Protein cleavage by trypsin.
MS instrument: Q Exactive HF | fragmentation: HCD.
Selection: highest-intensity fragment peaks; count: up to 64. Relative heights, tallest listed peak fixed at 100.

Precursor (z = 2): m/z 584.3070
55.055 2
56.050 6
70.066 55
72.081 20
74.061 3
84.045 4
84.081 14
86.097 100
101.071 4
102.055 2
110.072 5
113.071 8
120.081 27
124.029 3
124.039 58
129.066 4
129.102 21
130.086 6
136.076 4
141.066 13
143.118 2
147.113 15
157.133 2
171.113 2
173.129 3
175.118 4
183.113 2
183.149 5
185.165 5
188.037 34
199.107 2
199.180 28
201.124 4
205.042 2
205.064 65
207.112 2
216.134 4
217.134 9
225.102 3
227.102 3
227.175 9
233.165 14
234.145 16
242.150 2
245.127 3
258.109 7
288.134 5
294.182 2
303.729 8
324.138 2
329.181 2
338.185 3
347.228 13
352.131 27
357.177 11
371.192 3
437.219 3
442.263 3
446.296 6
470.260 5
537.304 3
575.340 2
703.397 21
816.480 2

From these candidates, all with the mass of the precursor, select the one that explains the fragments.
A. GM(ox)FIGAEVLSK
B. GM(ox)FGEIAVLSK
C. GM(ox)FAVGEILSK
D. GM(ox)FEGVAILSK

A, namely GM(ox)FIGAEVLSK. Count the b and y ions that match: 9 for A, 7 for B, 6 for C and 6 for D.

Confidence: high
Ions assigned: imm. V (72.081); imm. E-H2O (84.045); imm. K-NH3 (84.081); imm. L/I (86.097); GA-CO internal (101.071); imm. E (102.055); imm. F (120.081); GA internal (129.066); y1-H2O (129.102); y1-NH3 (130.086); b2-CH4SO (141.066); IG-CO internal (143.118); y1 (147.113); IG internal (171.113); LS-CO internal (173.129); LS-H2O internal (183.113); LS internal (201.124); b2 (205.064); y2-H2O (216.134); y2 (234.145); IGA internal (242.150); GAE internal (258.109); b3-CH4SO (288.134); a3 (324.138); y3 (347.228); b3 (352.131); GAEV internal (357.177); IGAE internal (371.192); y4 (446.296); y5 (575.340); y7 (703.397); y8 (816.480)